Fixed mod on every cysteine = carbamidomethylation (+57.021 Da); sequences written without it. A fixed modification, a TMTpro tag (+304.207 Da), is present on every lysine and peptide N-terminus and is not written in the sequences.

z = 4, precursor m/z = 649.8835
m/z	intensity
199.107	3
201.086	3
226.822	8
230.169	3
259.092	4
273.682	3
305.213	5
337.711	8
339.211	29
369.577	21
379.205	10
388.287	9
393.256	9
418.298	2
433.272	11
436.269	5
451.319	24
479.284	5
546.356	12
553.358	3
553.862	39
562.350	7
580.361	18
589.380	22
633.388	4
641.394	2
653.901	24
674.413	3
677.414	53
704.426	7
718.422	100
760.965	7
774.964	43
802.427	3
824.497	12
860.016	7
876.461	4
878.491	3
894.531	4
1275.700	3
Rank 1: GAIQKAEEIVASNPEK
Match confidence: firm
Molecular formula: C96[13C]21H197N23[15N]6O35
Explained intensity: 79%
Backbone bonds with an ion: 13 of 15
Peak annotations: [(201.086, "int(AE)"), (259.092, "int(EE)"), (305.213, "intact tag"), (339.211, "y3^2"), (433.272, "b2"), (451.319, "y1"), (546.356, "b3"), (553.862, "b5^2"), (562.350, "y2-H2O"), (580.361, "y2"), (589.380, "b6^2"), (633.388, "int(KAE)"), (653.901, "b7^2"), (674.413, "b4"), (677.414, "y3"), (718.422, "b8^2"), (774.964, "b9^2"), (824.497, "b10^2"), (860.016, "b11^2"), (878.491, "y5"), (894.531, "b12-H2O^2")]

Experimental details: The peptides come from proteins digested with trypsin. Instrument: Orbitrap Fusion Lumos.